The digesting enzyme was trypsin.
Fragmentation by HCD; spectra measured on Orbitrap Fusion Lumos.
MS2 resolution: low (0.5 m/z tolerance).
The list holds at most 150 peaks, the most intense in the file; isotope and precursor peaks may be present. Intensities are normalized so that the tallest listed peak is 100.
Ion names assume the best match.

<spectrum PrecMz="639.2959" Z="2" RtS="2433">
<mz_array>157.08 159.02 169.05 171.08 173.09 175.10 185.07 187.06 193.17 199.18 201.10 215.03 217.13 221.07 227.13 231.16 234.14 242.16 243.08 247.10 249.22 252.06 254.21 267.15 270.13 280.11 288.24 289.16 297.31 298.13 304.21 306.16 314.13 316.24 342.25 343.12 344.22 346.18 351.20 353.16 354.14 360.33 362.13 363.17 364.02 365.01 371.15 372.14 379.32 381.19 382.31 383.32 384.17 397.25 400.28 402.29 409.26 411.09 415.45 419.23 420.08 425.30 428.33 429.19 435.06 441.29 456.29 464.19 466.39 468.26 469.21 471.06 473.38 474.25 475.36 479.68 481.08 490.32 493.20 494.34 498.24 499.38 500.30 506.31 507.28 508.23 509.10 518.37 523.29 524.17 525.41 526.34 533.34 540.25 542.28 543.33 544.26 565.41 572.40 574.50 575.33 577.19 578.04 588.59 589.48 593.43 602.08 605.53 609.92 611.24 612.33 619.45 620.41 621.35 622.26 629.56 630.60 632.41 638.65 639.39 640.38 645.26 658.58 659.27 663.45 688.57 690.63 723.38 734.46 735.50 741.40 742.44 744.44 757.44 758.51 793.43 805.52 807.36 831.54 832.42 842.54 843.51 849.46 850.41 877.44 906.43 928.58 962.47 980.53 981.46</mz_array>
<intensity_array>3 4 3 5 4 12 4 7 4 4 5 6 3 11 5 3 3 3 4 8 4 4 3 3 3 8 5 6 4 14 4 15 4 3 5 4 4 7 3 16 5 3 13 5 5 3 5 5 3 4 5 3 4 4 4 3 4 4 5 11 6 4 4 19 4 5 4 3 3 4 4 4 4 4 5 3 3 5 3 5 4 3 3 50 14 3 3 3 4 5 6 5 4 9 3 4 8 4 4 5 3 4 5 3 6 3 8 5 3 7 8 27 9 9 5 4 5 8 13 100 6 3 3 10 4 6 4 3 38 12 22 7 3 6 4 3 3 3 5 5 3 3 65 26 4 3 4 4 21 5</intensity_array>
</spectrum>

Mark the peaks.
y1 +R at 175.10 | y2 +M at 306.16 | y3 +L at 419.23 | y4 +S at 506.31 | y5 +I at 619.45 | y6 +D at 734.46 | y7 +D at 849.46 | y8 +M at 980.53 | b2 +(pyro)-QS at 199.18 | b3 +V at 298.13 | b4 +M at 429.19 | b5 +D at 544.26 | b6 +D at 659.27 | y2-NH3 at 289.16 | y3-NH3 at 402.29 | y7-NH3 at 832.42 | y8-H2O at 962.47 | b3-H2O at 280.11 | a2 at 171.08 | a3 at 270.13 | precursor-H2O^2+ at 630.60 | y4 isotope at 507.28 | y5 isotope at 620.41 | y6 isotope at 735.50 | y7 isotope at 850.41 | y8 isotope at 981.46

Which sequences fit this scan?
(pyro)-QSVMDDISLMR
Assignment confidence: 99%
Runners-up: none

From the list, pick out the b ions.
b2, b3, b4, b5 and b6.

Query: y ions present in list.
y1, y2, y3, y4, y5, y6, y7 and y8.